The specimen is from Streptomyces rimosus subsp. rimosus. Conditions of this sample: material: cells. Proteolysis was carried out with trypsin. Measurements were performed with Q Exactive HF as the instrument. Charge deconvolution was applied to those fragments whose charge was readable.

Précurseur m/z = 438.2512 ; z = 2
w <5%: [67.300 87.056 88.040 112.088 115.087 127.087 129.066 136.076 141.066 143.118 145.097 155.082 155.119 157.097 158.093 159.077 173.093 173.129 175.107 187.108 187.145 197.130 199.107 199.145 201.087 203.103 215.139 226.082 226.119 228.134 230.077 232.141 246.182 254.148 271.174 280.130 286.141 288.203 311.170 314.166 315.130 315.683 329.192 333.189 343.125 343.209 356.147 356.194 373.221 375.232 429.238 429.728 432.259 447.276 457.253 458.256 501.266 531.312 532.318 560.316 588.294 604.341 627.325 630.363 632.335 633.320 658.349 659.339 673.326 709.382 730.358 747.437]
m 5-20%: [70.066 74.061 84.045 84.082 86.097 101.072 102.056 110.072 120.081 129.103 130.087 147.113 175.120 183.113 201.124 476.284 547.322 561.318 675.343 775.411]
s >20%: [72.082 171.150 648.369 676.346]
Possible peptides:
- GAVTATSLR: 99%
Modified residues: none
Chemical formula: C36H66N12O13
Calculated monoisotopic mass: 874.4872 Da
Bonds covered: 7 of 8
Source protein: Phthiocerol synthesis polyketide synthase type I PpsC (ppsC1, A0ABY3Z7M3)
Protein positions: 257-265
Protein's organism: Streptomyces rimosus
Ion assignments: y1 at 175.120, y2 at 288.203, y3 at 375.232, y4 at 476.284, y5 at 547.322, y6 at 648.369, y7 at 747.437, b2 at 129.066, b3 at 228.134, b6 at 501.266, b7 at 588.294, y1-17 at 158.093, y2-17 at 271.174, y6-18 at 630.363, y6-18(2+) at 315.683, b4-18 at 311.170, a2 at 101.072, int(TA-28) at 145.097, int(TA-18) at 155.082, int(TA) at 173.093, int(VT-28) at 173.129, int(VT-18) at 183.113, int(VT) at 201.124, V immonium at 72.082, T immonium at 74.061, L/I immonium at 86.097, R-17 immonium at 112.088